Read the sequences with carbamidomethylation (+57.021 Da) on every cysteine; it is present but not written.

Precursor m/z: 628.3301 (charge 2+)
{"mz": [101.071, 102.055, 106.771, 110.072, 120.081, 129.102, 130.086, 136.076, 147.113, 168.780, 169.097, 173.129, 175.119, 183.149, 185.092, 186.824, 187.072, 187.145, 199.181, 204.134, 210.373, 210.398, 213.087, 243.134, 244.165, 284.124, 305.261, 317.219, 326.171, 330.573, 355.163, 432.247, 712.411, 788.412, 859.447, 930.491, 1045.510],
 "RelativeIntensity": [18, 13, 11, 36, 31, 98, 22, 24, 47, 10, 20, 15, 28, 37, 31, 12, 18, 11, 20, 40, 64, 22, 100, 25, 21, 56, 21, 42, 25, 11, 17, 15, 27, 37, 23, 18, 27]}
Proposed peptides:
1. LPDAAGADLDLGK | very high, 99%
Modified residues: none | Formula: C54H90N14O20 | Calculated monoisotopic mass: 1254.6456 Da | Precursor mass error: +0.1 ppm | Matched intensity: 46% | Bond coverage: 8 of 12 | Measured neutral mass: 1254.646 Da | Stretches of unproven order: L1-P2, G6-L9
Peak labels: y1 at 147.113; y2 at 204.134; y3 at 317.219; y4 at 432.247; y8 at 788.412; y9 at 859.447; y10 at 930.491; y11 at 1045.510; b3 at 326.171; y1-H2O at 129.102; y1-NH3 at 130.086; a2 at 183.149; int(PDA) at 284.124; int(PDAA) at 355.163

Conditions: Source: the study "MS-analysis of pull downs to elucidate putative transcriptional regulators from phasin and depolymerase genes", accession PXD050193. organism=Cupriavidus necator H16. Sample details: strain: Re2058/pCB113 (derived from H16); material: promoter pull-down eluate from crude protein extract; medium: mineral salts medium with canola oil and urea; treatment: promoter DNA pull-down. Proteins were subjected to digestion with trypsin. The peptides were measured on Q Exactive HF. The software merged each recognised isotope cluster into one peak at charge 1.